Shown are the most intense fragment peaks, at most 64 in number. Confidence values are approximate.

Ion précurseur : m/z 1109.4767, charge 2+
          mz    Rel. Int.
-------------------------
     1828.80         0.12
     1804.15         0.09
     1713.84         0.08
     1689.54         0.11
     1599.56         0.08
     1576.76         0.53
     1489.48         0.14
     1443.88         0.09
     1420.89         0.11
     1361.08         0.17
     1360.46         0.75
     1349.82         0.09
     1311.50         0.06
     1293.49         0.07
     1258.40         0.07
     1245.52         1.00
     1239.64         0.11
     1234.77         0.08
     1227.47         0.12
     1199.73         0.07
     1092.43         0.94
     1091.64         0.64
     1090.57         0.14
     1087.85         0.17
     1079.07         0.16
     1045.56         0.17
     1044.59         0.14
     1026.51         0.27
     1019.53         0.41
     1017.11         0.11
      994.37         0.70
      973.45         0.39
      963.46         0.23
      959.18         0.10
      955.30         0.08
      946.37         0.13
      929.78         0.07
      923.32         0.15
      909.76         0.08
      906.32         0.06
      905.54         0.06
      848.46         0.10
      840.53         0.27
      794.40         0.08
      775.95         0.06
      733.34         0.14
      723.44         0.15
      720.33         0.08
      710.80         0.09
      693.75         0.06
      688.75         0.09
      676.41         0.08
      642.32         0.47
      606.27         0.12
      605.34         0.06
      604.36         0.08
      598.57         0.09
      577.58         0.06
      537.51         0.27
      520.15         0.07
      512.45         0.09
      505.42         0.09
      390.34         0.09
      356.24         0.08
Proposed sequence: [Delta:H(2)C(2)]-TSSLNLSEDPEGGGDNNDSQR
Certainty: moderate, 80%
Competing matches: another sequence or form [very low, 20%]
Neutral mass: 2216.939 Da
Peaks accounted for: 390.34 -> y3, 505.42 -> y4, 642.32 -> b6, 733.34 -> y6, 840.53 -> b8-18, 848.46 -> y7, 905.54 -> y8, 955.30 -> b9-18, 959.18 -> y18^2, 973.45 -> b9, 1019.53 -> y10, 1199.73 -> b11, 1227.47 -> y12-18, 1239.64 -> b12-17, 1245.52 -> y12, 1360.46 -> y13, 1489.48 -> y14, 1576.76 -> y15, 1599.56 -> b16, 1689.54 -> y16, 1713.84 -> b17, 1828.80 -> b18

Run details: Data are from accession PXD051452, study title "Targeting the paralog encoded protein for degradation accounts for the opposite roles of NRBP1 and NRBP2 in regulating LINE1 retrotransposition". The sample was prepared from Homo sapiens. Sample details: strain: MCF-7; material: cells; extract: immunoprecipitate, in-gel trypsin digest. Protease: trypsin. Fragment tolerance: 0.5 m/z.